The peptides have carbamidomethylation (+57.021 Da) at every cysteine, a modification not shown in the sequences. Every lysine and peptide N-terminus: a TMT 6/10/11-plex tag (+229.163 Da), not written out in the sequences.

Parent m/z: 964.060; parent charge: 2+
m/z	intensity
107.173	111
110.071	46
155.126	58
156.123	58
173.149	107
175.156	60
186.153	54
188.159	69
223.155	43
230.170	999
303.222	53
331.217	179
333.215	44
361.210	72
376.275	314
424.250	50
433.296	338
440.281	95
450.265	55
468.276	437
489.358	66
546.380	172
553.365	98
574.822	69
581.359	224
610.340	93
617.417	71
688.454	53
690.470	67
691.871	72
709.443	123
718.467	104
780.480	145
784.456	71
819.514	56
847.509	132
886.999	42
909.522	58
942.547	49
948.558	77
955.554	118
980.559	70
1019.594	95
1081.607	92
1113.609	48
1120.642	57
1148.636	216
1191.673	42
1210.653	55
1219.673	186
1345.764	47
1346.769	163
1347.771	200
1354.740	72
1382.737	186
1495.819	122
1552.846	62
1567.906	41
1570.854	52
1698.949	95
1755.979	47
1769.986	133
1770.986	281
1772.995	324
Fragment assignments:
230.170: cleaved tag
468.276: b2
376.275: y1
581.359: b3
1347.771: y11 2nd isotope
331.217: b1
1346.769: y11 isotope
553.365: a3
440.281: a2
617.417: y4
489.358: y2
450.265: b2-H2O
303.222: a1
688.454: y5
1345.764: y11
110.071: immonium H
ID: THLPGFVEQAGALK isolated at M+1
How sure: fairly confident
Mods: only the fixed ones | Calculated mass: 1925.1140 Da | Precursor neutral mass: 1926.105 Da (M+1 peak)

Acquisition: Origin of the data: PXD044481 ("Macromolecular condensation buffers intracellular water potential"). The sample is from Mus musculus. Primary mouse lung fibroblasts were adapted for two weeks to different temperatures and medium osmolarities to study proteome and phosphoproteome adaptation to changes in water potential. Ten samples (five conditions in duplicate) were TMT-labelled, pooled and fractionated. Experimental condition: material: primary lung fibroblasts; tmt channels: control, hypoosmotic, hyperosmotic, low temperature, high temperature (duplicates) mixed in one run. The enzyme used for digestion was trypsin. Spectra were recorded on Q Exactive using HCD fragmentation.